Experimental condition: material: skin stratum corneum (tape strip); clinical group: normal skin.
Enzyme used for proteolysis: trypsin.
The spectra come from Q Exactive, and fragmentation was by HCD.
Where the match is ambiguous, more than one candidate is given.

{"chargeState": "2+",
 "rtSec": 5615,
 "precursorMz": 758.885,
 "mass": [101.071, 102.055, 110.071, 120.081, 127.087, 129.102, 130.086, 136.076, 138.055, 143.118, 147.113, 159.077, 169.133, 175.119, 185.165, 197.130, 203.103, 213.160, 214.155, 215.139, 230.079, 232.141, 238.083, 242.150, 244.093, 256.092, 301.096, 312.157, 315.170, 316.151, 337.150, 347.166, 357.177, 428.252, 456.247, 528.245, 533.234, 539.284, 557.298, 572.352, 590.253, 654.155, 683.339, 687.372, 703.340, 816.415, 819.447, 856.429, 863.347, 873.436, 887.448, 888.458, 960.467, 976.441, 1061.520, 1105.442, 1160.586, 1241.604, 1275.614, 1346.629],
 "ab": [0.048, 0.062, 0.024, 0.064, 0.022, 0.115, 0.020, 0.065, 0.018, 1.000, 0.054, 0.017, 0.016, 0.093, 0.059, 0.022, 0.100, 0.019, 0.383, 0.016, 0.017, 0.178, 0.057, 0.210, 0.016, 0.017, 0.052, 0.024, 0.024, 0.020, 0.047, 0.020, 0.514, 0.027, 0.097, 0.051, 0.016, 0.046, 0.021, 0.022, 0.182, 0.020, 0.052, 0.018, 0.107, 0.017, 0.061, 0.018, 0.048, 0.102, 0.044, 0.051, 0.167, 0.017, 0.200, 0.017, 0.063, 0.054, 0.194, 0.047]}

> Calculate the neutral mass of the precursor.
By the relation M = (m/z − 1.00728) × 2, M is 1515.755 Da.

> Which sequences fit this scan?
[Carbamidomethyl]-IADVTSGLIGGEDGR
Probability correct: 85%

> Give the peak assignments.
175.119: y1
232.141: y2
347.166: y3
533.234: y5
590.253: y6
703.340: y7
816.415: y8
873.436: y9
960.467: y10
1061.520: y11
1160.586: y12
1275.614: y13
1346.629: y14
242.150: b2
357.177: b3
456.247: b4
557.298: b5
856.429: y9-17
539.284: b5-18
683.339: b7-18
143.118: a1
214.155: a2
428.252: a4
244.093: int GGE
316.151: int DVT
102.055: imm E